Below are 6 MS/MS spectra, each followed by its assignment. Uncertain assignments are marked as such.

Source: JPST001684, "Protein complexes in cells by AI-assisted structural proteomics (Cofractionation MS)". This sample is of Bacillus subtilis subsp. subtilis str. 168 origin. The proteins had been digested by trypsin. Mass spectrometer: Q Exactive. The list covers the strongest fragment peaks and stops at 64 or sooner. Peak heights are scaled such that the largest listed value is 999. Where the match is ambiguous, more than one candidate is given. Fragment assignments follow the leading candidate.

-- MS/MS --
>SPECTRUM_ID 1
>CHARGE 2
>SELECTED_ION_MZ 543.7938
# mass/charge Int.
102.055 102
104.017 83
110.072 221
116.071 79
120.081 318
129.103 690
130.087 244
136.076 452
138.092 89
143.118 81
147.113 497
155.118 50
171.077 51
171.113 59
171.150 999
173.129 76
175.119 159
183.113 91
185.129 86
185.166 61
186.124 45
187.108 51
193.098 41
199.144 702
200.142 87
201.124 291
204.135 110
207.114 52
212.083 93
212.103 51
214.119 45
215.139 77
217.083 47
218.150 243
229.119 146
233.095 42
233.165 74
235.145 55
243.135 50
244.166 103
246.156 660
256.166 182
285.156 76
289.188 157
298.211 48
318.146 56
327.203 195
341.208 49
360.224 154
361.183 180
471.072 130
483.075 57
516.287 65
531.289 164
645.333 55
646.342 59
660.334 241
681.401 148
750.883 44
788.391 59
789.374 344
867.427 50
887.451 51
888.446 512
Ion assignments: none made
Best match: unknown

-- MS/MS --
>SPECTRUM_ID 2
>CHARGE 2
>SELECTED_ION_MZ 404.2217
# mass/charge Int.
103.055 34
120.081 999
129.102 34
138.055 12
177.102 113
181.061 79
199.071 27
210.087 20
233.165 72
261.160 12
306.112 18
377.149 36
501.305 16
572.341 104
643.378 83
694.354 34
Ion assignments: y6 = 694.354, b2 = 261.160, y1-H2O = 129.102, a2 = 233.165, F immonium = 120.081
Best match: LFANSQK, probability 0.30

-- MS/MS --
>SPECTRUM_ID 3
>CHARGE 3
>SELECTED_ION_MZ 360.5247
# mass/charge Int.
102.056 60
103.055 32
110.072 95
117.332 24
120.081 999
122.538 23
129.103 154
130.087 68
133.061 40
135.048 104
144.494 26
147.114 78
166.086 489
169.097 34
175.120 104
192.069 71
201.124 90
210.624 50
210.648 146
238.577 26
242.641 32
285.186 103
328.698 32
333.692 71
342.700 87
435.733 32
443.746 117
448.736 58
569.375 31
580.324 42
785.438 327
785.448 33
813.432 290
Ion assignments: none made
Best match: no reliable match

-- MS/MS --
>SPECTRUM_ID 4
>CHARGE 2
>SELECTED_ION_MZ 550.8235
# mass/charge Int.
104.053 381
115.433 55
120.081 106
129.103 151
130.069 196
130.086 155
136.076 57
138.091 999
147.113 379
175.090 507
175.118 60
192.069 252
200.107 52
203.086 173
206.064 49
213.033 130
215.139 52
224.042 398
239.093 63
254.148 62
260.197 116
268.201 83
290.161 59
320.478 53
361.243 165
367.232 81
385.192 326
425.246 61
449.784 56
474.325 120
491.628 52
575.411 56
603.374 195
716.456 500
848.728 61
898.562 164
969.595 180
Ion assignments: none made
Best match: unknown

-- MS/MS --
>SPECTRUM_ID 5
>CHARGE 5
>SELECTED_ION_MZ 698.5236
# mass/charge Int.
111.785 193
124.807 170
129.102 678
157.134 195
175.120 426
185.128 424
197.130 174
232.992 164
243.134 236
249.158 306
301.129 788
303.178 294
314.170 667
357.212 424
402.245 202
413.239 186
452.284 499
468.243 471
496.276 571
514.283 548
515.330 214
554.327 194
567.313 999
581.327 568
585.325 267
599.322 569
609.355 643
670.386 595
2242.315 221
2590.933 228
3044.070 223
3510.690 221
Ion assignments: none made
Best match: not identified

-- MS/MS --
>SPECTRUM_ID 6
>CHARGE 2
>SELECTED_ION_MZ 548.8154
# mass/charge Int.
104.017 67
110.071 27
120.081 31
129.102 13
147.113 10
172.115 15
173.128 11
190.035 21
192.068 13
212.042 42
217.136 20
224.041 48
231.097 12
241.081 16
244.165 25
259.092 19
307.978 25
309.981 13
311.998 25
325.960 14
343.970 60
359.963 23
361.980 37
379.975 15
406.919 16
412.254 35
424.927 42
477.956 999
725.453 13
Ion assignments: y1 = 147.113, y2 = 244.165, y4 = 412.254, y7 = 725.453, b2 = 259.092, y1-H2O = 129.102, b2-H2O = 241.081, a2 = 231.097
Best match: EELSLLPAPK, probability 0.90